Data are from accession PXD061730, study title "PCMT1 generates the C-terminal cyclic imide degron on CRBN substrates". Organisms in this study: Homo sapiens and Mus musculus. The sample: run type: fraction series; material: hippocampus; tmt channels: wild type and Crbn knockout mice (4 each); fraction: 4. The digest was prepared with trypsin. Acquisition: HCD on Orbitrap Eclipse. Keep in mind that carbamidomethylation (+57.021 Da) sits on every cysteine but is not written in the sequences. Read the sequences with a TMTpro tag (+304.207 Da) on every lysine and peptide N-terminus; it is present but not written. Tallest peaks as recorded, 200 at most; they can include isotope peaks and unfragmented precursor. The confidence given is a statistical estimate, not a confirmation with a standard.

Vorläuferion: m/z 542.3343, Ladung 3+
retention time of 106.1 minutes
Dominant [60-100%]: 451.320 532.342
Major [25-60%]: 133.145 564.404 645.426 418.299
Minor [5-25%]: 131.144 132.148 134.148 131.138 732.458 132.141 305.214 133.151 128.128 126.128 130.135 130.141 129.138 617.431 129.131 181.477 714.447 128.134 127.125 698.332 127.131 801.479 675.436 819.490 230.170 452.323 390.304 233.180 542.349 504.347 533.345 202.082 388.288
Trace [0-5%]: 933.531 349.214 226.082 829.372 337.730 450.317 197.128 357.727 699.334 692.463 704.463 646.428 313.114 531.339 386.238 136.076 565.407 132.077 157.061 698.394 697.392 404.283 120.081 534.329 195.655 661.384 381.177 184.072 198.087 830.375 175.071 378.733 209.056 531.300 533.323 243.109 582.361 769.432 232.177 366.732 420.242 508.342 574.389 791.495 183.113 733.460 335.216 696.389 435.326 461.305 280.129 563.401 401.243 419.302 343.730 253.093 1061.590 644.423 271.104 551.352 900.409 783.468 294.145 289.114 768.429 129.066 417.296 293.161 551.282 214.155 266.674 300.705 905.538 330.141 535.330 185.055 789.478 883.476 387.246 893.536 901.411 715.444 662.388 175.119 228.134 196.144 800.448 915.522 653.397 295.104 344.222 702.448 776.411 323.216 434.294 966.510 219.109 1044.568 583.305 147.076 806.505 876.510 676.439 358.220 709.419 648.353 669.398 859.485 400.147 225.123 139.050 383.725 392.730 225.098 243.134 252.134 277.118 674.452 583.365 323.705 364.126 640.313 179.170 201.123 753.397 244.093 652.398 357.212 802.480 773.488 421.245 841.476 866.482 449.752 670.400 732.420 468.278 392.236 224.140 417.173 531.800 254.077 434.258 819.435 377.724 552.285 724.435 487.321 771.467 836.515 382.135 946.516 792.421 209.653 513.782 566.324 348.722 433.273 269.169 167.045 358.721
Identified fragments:
m/z 451.32: y1 +K
m/z 564.40: y2 +L
m/z 692.46: y3 +Q
m/z 806.51: y4 +N
m/z 893.54: y5 +S
m/z 418.30: b1 +L
m/z 532.34: b2 +N
m/z 645.43: b3 +L
m/z 732.46: b4 +S
m/z 819.49: b5 +S
m/z 933.53: b6 +N
m/z 1061.59: b7 +Q
m/z 434.29: y1-NH3
m/z 674.45: y3-H2O
m/z 675.44: y3-NH3
m/z 789.48: y4-NH3
m/z 876.51: y5-NH3
m/z 714.45: b4-H2O
m/z 801.48: b5-H2O
m/z 915.52: b6-H2O
m/z 1044.57: b7-NH3
m/z 390.30: a1
m/z 504.35: a2
m/z 617.43: a3
m/z 704.46: a4
m/z 791.50: a5
m/z 905.54: a6
m/z 147.08: internal SS-CO
m/z 157.06: internal SS-H2O
m/z 175.07: internal SS
m/z 183.11: internal LS-H2O
m/z 184.07: internal SN-H2O
m/z 201.12: internal LS
m/z 202.08: internal SN
m/z 228.13: internal NL
m/z 243.11: internal NQ
m/z 271.10: internal SSN-H2O
m/z 289.11: internal SSN
m/z 330.14: internal SNQ
m/z 417.17: internal SSNQ
m/z 305.21: intact tag
m/z 126.13: reporter ion
m/z 127.13: reporter ion
m/z 127.13: reporter ion
m/z 128.13: reporter ion
m/z 128.13: reporter ion
m/z 129.13: reporter ion
m/z 129.14: reporter ion
m/z 130.14: reporter ion
m/z 130.14: reporter ion
m/z 131.14: reporter ion
m/z 131.14: reporter ion
m/z 132.14: reporter ion
m/z 132.15: reporter ion
m/z 133.15: reporter ion
m/z 133.15: reporter ion
m/z 134.15: reporter ion
m/z 419.30: b1 iso1
m/z 452.32: y1 iso1
m/z 533.35: b2 iso1
m/z 565.41: y2 iso1
m/z 646.43: b3 iso1
m/z 676.44: y3-NH3 iso1
m/z 715.44: b4-H2O iso1
m/z 733.46: b4 iso1
m/z 802.48: b5-H2O iso1
Possible peptides:
1. LNLSSNQLK (99%)
Modifications: only the fixed ones | Matched intensity: 74% | Backbone bonds with an ion: 8 of 8 | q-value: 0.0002 | From protein: Leucine-rich repeat-containing protein 40 (Lrrc40, Q9CRC8) | Protein positions: 202-210 | Residues whose order the peaks leave open: none